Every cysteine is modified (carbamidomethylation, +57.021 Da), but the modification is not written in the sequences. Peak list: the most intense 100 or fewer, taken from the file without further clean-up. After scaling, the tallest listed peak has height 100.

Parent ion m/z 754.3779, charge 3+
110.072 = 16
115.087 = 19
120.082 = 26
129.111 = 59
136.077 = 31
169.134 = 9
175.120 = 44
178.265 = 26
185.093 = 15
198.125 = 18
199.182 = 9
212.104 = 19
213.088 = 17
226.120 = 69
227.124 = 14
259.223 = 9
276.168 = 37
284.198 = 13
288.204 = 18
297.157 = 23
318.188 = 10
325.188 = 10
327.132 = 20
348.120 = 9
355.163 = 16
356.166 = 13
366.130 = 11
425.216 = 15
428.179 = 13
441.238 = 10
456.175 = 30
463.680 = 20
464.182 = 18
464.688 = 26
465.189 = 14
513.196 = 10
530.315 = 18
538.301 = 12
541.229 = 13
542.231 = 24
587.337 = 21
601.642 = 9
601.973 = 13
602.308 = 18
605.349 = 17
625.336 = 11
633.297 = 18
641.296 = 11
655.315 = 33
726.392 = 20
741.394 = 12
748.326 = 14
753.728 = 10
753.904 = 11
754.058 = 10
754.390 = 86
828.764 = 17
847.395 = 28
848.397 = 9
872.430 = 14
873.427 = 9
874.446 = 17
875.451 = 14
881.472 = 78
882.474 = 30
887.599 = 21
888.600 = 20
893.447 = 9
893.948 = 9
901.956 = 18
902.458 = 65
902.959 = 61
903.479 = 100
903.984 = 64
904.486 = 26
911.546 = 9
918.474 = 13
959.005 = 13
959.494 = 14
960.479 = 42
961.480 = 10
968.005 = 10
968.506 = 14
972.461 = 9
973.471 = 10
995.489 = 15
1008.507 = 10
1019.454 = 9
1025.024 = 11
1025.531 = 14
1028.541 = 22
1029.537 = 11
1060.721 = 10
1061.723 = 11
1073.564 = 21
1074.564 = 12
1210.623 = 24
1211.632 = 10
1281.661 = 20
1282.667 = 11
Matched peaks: 110.072: immonium H; 175.120: y1+; 185.093: a2+; 213.088: b2+; 276.168: y2+; 325.188: int(PNI); 327.132: b3+; 428.179: a4+; 456.175: b4+; 633.297: y6+; 741.394: y14++; 748.326: y7+; 847.395: y8+; 848.397: y8+ 13C; 903.479: y17++; 903.984: y17++ 13C; 904.486: y17++ 13C2; 959.005: y18-H2O++; 959.494: y18-NH3++; 960.479: y9+; 961.480: y9+ 13C; 968.005: y18++; 968.506: y18++ 13C; 1025.024: y19++; 1025.531: y19++ 13C; 1073.564: y10+; 1074.564: y10+ 13C; 1210.623: y11+; 1211.632: y11+ 13C; 1281.661: y12+; 1282.667: y12+ 13C
Proposed peptide: DPNEPNISIAHLIVDNAGDTR (99%)
Mods: none
Chemical formula: C95H153N29O35
Precursor error: +1.5 ppm
Matched intensity: 34%
Backbone bonds with an ion: 13 of 20

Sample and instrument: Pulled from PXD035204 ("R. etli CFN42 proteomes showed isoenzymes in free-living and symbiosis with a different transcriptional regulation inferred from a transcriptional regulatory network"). Origin (species): Rhizobium etli CFN 42. Conditions of this sample: strain: CFN42; material: bacteroids from root nodules; setting: symbiosis with Phaseolus vulgaris; time: 18 days post-inoculation. Proteins were cut into peptides with trypsin. Fragment spectra were generated by HCD and measured on LTQ.